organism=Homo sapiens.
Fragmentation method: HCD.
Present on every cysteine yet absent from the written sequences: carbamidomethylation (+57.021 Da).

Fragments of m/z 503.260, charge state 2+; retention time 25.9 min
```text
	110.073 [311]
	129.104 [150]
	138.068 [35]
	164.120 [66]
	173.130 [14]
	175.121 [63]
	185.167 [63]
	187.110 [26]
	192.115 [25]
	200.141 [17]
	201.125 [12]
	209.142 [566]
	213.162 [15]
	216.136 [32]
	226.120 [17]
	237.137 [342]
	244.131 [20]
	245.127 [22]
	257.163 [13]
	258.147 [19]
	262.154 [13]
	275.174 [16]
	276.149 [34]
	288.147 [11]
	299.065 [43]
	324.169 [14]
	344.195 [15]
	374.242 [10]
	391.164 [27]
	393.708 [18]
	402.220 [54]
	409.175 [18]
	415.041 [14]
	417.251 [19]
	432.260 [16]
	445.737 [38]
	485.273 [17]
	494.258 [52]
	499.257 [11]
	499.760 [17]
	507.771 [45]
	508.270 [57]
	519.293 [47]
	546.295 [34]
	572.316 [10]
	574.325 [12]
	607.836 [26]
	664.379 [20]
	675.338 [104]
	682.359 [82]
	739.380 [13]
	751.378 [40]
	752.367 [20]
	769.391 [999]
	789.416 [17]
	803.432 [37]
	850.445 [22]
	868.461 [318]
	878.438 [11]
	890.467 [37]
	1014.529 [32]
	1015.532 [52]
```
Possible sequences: {"HVSYSAVSR": "99%"}
Molecular formula: C43H68N14O14; Calculated mass: 1004.5039 Da; Share of listed intensity explained: 70%; Source protein: Poliovirus receptor (PVR, P15151); Protein positions: 395-403; Taxon: Homo sapiens; Neutral mass: 1004.505 Da
Marked peaks: y7 = 769.391; a2 = 209.142; b2 = 237.137; y8 = 868.461; imm H = 110.073; y6 = 682.359; y1 = 175.121; parent-H2O^2+ = 494.258; y5 = 519.293; y7-H2O = 751.378; int(VS) = 187.110; y2-NH3 = 245.127; y8-H2O = 850.445; y7-NH3 = 752.367; int(SAV) = 258.147; int(SYSA) = 409.175; y4 = 432.260; y3-NH3 = 344.195; b3 = 324.169; y2 = 262.154